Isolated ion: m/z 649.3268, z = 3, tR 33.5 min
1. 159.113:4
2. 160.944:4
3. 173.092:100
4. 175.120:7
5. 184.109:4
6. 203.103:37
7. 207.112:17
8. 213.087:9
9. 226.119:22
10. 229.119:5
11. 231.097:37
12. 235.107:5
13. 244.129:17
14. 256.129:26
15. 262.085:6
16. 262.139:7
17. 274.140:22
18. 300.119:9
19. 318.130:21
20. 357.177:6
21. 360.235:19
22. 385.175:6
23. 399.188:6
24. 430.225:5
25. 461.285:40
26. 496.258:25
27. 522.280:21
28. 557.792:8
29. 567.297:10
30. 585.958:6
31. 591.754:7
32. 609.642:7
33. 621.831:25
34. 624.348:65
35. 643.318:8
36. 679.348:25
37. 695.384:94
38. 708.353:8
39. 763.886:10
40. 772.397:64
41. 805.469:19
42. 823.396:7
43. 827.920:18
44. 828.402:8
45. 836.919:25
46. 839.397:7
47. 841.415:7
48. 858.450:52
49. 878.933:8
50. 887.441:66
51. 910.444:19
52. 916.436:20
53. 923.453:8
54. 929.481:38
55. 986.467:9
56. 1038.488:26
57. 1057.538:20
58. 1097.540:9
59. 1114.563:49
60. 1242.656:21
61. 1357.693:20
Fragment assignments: -
Possible sequences: not identified

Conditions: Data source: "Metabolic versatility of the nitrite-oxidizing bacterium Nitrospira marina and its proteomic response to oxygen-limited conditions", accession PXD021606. The sample was prepared from Nitrospira marina Nb-295. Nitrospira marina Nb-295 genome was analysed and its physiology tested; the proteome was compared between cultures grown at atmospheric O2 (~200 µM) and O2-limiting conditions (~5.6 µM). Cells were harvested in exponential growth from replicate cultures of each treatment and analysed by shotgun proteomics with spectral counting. Sample conditions: strain: Nb-295; material: cells. The proteins were cleaved with trypsin. MS instrument: Q Exactive.